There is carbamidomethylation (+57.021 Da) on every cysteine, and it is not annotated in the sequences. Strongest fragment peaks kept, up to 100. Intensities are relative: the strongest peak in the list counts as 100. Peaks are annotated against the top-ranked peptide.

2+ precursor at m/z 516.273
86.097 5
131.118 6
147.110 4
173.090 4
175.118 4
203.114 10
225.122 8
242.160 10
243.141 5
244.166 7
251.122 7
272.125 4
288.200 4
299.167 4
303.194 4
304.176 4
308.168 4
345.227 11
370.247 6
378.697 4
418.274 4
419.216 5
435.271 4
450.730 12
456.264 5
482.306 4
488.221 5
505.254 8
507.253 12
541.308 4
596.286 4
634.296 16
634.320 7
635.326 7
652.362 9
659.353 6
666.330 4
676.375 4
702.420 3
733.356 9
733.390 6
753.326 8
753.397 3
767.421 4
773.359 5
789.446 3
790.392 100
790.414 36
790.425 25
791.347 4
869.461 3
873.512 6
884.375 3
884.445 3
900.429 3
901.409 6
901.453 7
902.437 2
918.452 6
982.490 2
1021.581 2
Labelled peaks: 175.12 is y1 +R, 288.20 is y2 +L, 345.23 is y3 +G, 505.25 is y4 +C, 634.30 is y5 +E, 733.36 is y6 +V, 790.39 is y7 +G, 918.45 is y8 +Q, 299.17 is b3 +LQG, 488.22 is y4-NH3, 773.36 is y7-NH3, 900.43 is y8-H2O, 901.41 is y8-NH3, 450.73 is y8-H2O²⁺, 225.12 is b2-NH3, 86.10 is immonium L/I
Peptide: LQGVECGLR, 90%
Modifications: only the fixed ones; Molecular formula: C42H74N14O14S; Calculated mass: 1030.5230 Da; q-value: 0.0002; Protein: Death-associated protein kinase 3 (DAPK3, O43293); Species: Homo sapiens; Measured neutral mass: 1030.531 Da; Stretches of unproven order: none

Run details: Derived from Homo sapiens. Conditions of this sample: strain: 585A1 induced pluripotent stem cell line; material: cells. The proteins were cleaved with trypsin. Instrument used: TripleTOF 5600.